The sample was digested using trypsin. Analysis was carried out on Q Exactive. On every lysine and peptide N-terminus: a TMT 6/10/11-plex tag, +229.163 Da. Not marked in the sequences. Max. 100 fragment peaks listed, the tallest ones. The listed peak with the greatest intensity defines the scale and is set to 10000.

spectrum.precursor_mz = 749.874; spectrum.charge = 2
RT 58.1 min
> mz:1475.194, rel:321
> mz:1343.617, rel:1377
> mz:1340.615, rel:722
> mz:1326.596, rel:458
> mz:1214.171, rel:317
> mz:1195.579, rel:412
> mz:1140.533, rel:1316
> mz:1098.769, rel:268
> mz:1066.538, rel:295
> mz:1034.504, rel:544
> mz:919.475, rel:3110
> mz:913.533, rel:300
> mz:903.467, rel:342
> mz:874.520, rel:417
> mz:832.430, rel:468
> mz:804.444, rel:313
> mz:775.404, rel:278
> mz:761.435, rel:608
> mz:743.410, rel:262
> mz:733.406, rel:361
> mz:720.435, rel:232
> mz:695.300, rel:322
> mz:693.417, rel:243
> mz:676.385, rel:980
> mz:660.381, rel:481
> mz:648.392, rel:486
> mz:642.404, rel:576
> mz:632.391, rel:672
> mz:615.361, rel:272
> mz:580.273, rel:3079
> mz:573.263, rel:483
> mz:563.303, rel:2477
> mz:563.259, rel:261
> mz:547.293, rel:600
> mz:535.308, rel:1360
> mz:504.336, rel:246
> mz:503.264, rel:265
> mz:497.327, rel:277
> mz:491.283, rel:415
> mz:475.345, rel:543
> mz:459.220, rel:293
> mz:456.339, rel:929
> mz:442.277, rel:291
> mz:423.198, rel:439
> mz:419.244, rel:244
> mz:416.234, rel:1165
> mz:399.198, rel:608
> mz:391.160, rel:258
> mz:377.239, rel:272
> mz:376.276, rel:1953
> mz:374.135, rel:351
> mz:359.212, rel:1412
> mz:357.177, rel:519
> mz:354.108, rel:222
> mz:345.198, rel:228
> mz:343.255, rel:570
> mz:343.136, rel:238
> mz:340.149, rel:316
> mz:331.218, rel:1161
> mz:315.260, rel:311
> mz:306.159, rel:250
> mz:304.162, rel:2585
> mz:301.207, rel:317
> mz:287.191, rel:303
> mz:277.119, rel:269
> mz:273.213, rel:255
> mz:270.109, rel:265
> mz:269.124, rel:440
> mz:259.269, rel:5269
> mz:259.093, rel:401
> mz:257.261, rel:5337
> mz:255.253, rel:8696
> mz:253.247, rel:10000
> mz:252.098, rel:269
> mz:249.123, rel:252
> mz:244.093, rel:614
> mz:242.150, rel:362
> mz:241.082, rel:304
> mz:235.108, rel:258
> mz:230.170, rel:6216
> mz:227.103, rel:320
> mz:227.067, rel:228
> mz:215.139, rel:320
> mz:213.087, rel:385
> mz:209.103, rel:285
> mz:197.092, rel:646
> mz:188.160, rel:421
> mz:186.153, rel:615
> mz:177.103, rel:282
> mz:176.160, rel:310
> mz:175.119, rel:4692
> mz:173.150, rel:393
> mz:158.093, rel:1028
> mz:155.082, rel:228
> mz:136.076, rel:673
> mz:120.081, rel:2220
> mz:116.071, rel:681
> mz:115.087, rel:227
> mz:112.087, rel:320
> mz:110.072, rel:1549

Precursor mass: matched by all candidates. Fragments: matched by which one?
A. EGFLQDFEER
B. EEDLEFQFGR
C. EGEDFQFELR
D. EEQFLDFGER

Answer A: EGFLQDFEER. Matching the b and y ions to the spectrum gives 13 for A, 3 for B, 4 for C and 5 for D.

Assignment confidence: almost certain, 99%
Assigned peaks: [(175.119, "y1"), (304.162, "y2"), (580.273, "y4"), (695.300, "y5"), (1140.533, "y9"), (359.212, "b1"), (416.234, "b2"), (563.303, "b3"), (676.385, "b4"), (804.444, "b5"), (919.475, "b6"), (1066.538, "b7"), (1195.579, "b8"), (158.093, "y1-NH3"), (331.218, "a1"), (535.308, "a3"), (648.392, "a4"), (357.177, "internal LQD"), (391.160, "internal QDF"), (112.087, "imm R-NH3"), (120.081, "imm F"), (230.170, "cleaved tag")]